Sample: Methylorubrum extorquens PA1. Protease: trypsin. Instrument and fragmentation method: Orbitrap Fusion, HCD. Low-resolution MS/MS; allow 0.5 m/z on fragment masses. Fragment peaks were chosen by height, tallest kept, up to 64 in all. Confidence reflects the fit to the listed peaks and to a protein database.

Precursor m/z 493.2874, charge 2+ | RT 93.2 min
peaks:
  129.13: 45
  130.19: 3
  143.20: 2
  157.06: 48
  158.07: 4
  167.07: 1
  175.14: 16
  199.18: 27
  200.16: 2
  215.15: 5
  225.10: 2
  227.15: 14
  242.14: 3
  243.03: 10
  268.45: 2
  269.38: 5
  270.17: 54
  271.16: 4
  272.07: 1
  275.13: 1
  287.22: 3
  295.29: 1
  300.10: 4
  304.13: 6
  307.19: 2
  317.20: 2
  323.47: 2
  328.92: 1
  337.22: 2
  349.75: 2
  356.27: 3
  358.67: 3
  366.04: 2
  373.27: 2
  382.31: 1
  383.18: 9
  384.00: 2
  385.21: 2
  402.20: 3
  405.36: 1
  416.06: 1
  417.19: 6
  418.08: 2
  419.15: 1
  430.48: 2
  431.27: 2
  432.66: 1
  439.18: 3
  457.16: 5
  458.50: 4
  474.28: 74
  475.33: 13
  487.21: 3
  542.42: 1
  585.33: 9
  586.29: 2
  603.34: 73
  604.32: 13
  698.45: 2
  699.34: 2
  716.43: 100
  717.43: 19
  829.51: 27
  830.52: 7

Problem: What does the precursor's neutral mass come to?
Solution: Subtract 1.00728 from the m/z and multiply the result by 2: 984.560 Da.

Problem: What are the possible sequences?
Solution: [+43.0058]-LILEGIER
How sure: good, 90%

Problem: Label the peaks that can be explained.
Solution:
129.13	a1
157.06	b1
175.14	y1
242.14	a2
270.17	b2
287.22	y2-NH3
304.13	y2
358.67	y6 2+
383.18	b3
384.00	b3 13C
417.19	y3
418.08	y3 13C
457.16	y4-NH3
474.28	y4
475.33	y4 13C
585.33	y5-H2O
603.34	y5
604.32	y5 13C
699.34	y6-NH3
716.43	y6
717.43	y6 13C
829.51	y7
830.52	y7 13C

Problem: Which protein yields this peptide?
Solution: Inorganic pyrophosphatase (ppa, A0A1S1P3D7), residues 165 to 172.

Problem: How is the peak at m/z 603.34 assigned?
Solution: m/z 603.34 is assigned as y5, that is, the last 5 residues (EGIER), charge 1+.

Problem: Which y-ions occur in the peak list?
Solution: y1, y2, y3, y4, y5, y6 and y7.